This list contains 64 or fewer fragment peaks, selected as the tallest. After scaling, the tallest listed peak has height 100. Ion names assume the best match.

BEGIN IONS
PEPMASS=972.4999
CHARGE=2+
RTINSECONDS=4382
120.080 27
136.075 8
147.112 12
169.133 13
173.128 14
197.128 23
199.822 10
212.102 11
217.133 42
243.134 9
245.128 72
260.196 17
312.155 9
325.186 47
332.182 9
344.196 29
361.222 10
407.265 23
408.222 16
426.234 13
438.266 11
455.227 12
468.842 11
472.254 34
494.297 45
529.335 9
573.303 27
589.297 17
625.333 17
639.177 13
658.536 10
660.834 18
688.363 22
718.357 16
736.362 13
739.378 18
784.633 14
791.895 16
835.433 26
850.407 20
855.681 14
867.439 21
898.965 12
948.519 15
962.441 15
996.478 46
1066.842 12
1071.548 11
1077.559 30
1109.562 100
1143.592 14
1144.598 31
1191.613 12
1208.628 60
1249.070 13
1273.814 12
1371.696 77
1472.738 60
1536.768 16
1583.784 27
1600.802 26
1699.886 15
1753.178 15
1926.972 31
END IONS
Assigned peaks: {"120.080": "imm F", "136.075": "imm Y", "147.112": "y1", "169.133": "int. PV-CO", "197.128": "int. PV", "217.133": "a2", "243.134": "int. LE", "245.128": "b2", "260.196": "y2", "325.186": "int. PVQ", "344.196": "b3", "407.265": "y3", "426.234": "int. PVQT", "455.227": "b4-NH3", "472.254": "b4", "494.297": "y4", "573.303": "b5", "589.297": "int. PVQTY", "625.333": "y5", "688.363": "int. PVQTYV", "718.357": "b6-H2O", "736.362": "b6", "739.378": "y6", "791.895": "y13-H2O++", "835.433": "b7", "850.407": "y7-NH3", "867.439": "y7", "898.965": "y15++", "948.519": "b8", "996.478": "y8", "1077.559": "b9", "1109.562": "y9", "1191.613": "y10-NH3", "1208.628": "y10", "1371.696": "y11", "1472.738": "y12", "1583.784": "y13-NH3", "1600.802": "y13", "1699.886": "y14"}
Likeliest peptide: FPVQTYVLEQNMSFIK (confidence 99%)
Modifications: none; Calculated mass: 1942.9863 Da; Precursor error: -0.5 ppm; Bonds covered: 15 of 15; Source protein: Transcription-repair-coupling factor (mfd, Q99WA0); Species: Staphylococcus aureus; Neutral mass: 1942.985 Da

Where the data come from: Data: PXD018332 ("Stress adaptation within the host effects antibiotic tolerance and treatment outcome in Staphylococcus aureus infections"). The sample originates from Staphylococcus aureus. Sample conditions: extract: insoluble protein fraction, trypsin digest. The proteins were cleaved with trypsin. Mass spectrometer used: Q Exactive.